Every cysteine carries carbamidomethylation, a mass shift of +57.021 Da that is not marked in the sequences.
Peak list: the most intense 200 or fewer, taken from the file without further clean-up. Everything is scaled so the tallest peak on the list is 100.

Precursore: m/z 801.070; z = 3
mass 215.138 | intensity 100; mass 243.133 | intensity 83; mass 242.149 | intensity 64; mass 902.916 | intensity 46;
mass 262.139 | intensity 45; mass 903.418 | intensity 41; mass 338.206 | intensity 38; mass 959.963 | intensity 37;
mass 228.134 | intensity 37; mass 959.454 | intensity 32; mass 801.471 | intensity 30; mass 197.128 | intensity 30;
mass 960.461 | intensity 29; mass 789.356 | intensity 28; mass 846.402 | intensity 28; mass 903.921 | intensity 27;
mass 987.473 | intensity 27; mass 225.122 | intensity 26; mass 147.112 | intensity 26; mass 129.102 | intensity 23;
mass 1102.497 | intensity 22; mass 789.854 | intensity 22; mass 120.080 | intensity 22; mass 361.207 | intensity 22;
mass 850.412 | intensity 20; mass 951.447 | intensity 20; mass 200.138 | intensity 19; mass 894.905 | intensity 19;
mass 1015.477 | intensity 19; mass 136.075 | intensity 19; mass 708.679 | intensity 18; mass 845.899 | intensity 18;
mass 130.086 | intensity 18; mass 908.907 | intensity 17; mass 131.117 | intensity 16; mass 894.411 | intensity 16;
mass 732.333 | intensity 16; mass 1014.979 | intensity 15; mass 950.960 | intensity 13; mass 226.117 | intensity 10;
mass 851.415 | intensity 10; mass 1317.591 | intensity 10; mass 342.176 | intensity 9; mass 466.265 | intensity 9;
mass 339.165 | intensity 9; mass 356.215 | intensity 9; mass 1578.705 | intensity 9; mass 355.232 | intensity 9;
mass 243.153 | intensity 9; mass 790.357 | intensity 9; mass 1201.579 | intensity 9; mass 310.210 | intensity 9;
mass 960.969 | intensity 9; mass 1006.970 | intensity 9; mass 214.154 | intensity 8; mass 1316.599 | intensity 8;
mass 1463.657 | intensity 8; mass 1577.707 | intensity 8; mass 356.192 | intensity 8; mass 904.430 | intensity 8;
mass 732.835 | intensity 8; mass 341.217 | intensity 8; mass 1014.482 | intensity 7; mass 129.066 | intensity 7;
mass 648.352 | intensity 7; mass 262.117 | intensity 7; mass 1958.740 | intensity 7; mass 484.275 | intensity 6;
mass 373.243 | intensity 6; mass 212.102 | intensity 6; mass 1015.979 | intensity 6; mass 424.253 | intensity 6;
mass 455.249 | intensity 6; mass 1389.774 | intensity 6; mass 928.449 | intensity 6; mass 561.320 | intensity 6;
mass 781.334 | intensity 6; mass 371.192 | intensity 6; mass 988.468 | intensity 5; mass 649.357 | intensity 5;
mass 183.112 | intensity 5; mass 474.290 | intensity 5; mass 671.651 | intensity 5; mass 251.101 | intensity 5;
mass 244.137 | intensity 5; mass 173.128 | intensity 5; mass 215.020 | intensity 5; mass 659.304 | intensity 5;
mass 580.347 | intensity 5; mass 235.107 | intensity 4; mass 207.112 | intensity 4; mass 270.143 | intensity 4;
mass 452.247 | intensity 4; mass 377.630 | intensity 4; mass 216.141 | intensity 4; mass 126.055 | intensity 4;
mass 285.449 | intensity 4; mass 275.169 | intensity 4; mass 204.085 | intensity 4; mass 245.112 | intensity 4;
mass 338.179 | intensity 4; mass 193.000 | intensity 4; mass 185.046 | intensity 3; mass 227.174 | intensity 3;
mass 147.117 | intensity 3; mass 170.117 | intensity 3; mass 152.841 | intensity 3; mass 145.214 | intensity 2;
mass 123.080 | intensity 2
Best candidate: EILQLNLNFDVDHSDSSLVDK
Confidence: high
Alternatives: n/a
Molecular formula: C104H165N27O38
Calculated mass: 2400.1809 Da
Explained intensity: 77%
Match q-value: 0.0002
Protein match: Dolichyl-diphosphooligosaccharide--protein glycosyltransferase subunit SWP1 (SWP1, Q02795)
Location: 153-173
Precursor neutral mass: 2400.188 Da
Fragment assignments:
120.080  immonium F
129.102  y1-H2O
130.086  y1-NH3
147.112  y1
200.138  int(LN-CO)
214.154  int(LQ-CO)
215.138  a2
216.141  a2 13C
225.122  b2-H2O
227.174  int(IL)
228.134  int(LN)
242.149  int(LQ)
243.133  b2
243.153  int(LQ) 13C
244.137  b2 13C
245.112  y2-NH3
262.117  int(NF)
262.139  y2
338.206  b3-H2O
341.217  int(LNL)
342.176  int(NLN)
355.232  int(ILQ)
356.192  int(QLN)
356.215  b3
361.207  y3
466.265  b4-H2O
474.290  y4
484.275  b4
561.320  y5
648.352  y6
649.357  y6 13C
732.333  y13++
732.835  y13++ 13C
789.356  y14++
789.854  y14++ 13C
790.357  y14++ 13C2
845.899  y15++
846.402  y15++ 13C
850.412  y8
851.415  y8 13C
894.411  y16-NH3++
894.905  y16-NH3++ 13C
902.916  y16++
903.418  y16++ 13C
903.921  y16++ 13C2
904.430  y16++ 13C3
959.454  y17++
959.963  y17++ 13C
960.461  y17++ 13C2
960.969  y17++ 13C3
987.473  y9
988.468  y9 13C
1014.482  y18-H2O++
1014.979  y18-NH3++
1015.477  y18-NH3++ 13C
1015.979  y18-NH3++ 13C2
1102.497  y10
1316.599  y12
1317.591  y12 13C
1463.657  y13
1577.707  y14
1578.705  y14 13C

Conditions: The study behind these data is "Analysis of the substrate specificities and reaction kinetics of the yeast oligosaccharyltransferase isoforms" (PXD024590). Material from Saccharomyces cerevisiae was analysed. Sample details: strain: BY4742 derivative; material: purified oligosaccharyltransferase complex; genotype: OST3 complex only (ost6 deletion, OST3 overexpression, OST4-1D4 tag); extract: tryptic peptides, EndoH deglycosylated. The digest was prepared with trypsin. Spectra from Q Exactive, fragmentation method HCD.